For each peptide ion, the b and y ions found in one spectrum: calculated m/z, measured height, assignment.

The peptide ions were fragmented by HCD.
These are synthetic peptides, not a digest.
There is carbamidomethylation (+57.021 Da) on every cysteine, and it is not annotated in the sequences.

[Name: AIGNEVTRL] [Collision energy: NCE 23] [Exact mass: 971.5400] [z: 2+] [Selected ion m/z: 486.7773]
|Ion m/z|Abund|Annotation|
|:---|:---|:---|
|132.10|0.22|y1|
|185.13|0.23|b2|
|242.15|0.06|b3|
|288.20|0.04|y2|
|356.19|0.03|b4|
|366.21|0.03|y6(2+)|
|389.25|0.14|y3|
|394.72|0.04|y7(2+)|
|451.26|0.17|y8(2+)|
|485.24|0.04|b5|
|488.32|0.21|y4|
|617.36|0.10|y5|
|731.40|0.16|y6|
|788.43|1.00|y7|
|841.45|0.09|b8|

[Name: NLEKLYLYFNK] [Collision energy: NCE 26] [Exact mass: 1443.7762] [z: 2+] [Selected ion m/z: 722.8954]
|Ion m/z|Abund|Annotation|
|:---|:---|:---|
|147.11|0.32|y1|
|228.13|0.94|b2|
|261.16|0.67|y2|
|357.18|0.60|b3|
|381.21|0.04|b6(2+)|
|408.22|0.60|y3|
|424.22|0.02|y6(2+)|
|437.76|0.02|b7(2+)|
|485.27|0.16|b4|
|519.29|0.04|b8(2+)|
|544.81|0.21|y8(2+)|
|571.29|0.55|y4|
|592.82|0.04|b9(2+)|
|598.36|0.48|b5|
|609.33|0.52|y9(2+)|
|649.84|0.02|b10(2+)|
|665.87|0.34|y10(2+)|
|684.37|0.44|y5|
|761.42|0.29|b6|
|847.43|0.94|y6|
|874.50|0.39|b7|
|960.52|1.00|y7|
|1037.57|0.42|b8|
|1088.61|0.75|y8|
|1184.64|0.30|b9|
|1217.66|0.90|y9|
|1298.68|0.17|b10|

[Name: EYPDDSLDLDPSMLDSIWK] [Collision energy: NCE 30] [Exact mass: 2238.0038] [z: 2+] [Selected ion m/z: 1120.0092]
|Ion m/z|Abund|Annotation|
|:---|:---|:---|
|147.11|0.05|y1|
|293.11|0.05|b2|
|333.19|0.26|y2|
|446.28|0.04|y3|
|533.31|0.18|y4|
|648.34|0.10|y5|
|761.42|0.09|y6|
|820.34|0.03|b7|
|892.46|0.05|y7|
|973.96|0.21|y17(2+)|
|979.49|0.03|y8|
|1048.45|0.02|b9|
|1076.54|1.00|y9|
|1191.57|0.31|y10|
|1304.66|0.13|y11|
|1419.68|0.22|y12|
|1532.77|0.05|y13|